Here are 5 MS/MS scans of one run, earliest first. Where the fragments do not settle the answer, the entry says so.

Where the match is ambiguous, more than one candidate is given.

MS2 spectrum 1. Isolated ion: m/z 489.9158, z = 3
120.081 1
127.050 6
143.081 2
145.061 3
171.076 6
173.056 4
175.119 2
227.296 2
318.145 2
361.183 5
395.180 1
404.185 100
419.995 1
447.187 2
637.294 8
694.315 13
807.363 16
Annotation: none made
Top hit: unassigned

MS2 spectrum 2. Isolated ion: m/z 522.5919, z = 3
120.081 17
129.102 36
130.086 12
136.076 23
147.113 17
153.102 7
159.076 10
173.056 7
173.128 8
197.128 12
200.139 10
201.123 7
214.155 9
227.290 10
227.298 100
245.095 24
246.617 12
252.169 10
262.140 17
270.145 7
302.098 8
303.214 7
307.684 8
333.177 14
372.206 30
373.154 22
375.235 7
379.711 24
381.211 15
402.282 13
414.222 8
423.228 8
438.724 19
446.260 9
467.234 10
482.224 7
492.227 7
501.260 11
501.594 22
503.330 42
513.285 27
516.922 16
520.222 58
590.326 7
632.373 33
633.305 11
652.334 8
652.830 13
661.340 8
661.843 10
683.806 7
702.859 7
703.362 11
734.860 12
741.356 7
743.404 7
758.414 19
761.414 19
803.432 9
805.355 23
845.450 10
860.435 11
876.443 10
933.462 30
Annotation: none made
Top hit: unknown

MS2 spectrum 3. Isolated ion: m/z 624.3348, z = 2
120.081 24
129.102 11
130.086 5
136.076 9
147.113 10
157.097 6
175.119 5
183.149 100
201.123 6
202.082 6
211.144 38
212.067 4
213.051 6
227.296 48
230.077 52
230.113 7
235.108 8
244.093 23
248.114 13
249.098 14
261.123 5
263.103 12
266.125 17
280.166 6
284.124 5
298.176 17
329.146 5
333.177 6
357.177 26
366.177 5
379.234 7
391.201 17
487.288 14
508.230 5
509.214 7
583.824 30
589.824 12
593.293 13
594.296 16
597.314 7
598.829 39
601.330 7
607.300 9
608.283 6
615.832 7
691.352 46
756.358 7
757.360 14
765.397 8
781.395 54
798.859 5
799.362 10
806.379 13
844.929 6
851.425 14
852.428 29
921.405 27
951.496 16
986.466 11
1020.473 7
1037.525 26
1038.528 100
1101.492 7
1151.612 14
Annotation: none made
Top hit: not identified
Several fragments fit a peptide of similar m/z: DNVDDPTGNFR (2+, m/z 625.27): 175.119 [y1], 230.077 [b2], 329.146 [b3], 594.296 [y5], 691.352 [y6], 806.379 [y7], 921.405 [y8], 1020.473 [y9]

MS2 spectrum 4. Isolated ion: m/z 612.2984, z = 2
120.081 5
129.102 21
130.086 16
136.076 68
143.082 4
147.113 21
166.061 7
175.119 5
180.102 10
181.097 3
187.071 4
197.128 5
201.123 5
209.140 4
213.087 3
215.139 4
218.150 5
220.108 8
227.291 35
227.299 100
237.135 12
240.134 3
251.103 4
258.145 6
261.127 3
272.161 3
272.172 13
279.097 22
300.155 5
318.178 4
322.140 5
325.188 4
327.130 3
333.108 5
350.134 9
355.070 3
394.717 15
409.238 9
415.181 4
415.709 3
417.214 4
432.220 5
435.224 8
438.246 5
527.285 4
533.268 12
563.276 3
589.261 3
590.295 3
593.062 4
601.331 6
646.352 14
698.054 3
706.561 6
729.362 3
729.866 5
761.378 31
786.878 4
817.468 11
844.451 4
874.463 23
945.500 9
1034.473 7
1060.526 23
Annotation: none made
Top hit: no peptide assigned

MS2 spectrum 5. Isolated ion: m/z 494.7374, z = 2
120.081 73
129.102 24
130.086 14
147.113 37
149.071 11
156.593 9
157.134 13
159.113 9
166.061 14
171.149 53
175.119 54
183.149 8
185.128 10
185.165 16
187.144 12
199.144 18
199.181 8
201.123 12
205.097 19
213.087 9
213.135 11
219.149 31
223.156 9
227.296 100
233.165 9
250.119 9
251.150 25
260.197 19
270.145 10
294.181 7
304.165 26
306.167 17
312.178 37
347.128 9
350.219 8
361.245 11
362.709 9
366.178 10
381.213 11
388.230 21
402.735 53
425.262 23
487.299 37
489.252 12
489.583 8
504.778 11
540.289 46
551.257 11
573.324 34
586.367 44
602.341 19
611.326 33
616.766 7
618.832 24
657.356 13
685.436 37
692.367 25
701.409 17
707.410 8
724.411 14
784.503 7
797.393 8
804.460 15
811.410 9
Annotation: none made
Top hit: unassigned

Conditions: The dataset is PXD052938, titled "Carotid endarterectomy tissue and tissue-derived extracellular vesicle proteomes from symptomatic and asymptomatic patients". Sample: Homo sapiens. Proteolysis: trypsin. Setup: Orbitrap Exploris 480, HCD.